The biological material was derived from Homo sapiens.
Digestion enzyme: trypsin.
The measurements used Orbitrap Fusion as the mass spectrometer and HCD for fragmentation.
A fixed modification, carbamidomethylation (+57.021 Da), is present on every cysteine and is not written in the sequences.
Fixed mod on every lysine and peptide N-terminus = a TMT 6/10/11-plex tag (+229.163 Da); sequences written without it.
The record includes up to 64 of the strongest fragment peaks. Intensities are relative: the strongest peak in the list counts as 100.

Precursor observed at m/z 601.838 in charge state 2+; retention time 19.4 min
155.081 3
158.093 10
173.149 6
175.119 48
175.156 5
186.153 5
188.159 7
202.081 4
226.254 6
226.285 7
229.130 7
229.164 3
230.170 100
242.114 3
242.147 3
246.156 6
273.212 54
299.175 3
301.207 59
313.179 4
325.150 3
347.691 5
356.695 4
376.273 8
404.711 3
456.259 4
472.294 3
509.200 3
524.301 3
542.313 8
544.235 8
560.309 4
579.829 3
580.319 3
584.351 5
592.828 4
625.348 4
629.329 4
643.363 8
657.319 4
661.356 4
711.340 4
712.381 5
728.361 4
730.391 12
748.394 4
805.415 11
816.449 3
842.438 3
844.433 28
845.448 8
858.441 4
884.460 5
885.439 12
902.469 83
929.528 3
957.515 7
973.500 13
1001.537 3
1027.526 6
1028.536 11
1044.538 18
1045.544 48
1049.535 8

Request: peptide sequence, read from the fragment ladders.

At charge 2+, a precursor m/z of 601.838 gives a neutral mass of 1201.661 Da.

y series, C-terminal end first, starting from the mass of water plus a proton (19.018):
y1 175.119: +156.101 = R
y2 246.156: +71.037 = A
y? 560.309: +314.153 = a gap (could be Q + W, in either order)
y? 661.356: +101.047 = T
y? 748.394: +87.038 = S
y? 805.415: +57.021 = G
y? 902.469: +97.054 = P
Last y ion to whole peptide (MH+): 300.20 = A with the terminal +229.16

b ladder (N-terminus first), start = proton (1.007):
b1 301.207: +300.200 = A with the terminal +229.16
b? 542.313: +241.106 = an unassigned stretch
b? 643.363: +101.050 = T
b? 730.391: +87.028 = S
b? 844.433: +114.042 = N
b? 957.515: +113.082 = L/I
Gap from the last b ion to MH+ - H2O: 227.14 = a gap (could be A + R, or L/I + N, or Q + V, in either order)

So the match is APGSTSNLAR, and its mass works out to 1201.662 Da. These steps cannot tell L from I.

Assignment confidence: high
Peaks accounted for:
175.12	y1
246.16	y2
560.31	y5
661.36	y6
748.39	y7
805.42	y8
902.47	y9
301.21	b1
542.31	b4
643.36	b5
730.39	b6
844.43	b7
957.52	b8
158.09	y1-NH3
229.13	y2-NH3
456.26	y4-NH3
884.46	y9-H2O
885.44	y9-NH3
524.30	b4-H2O
625.35	b5-H2O
712.38	b6-H2O
273.21	a1
929.53	a8
592.83	precursor-H2O 2+
155.08	int. PG
202.08	int. SN
242.11	int. PGS
544.24	int. PGSTSN
230.17	whole tag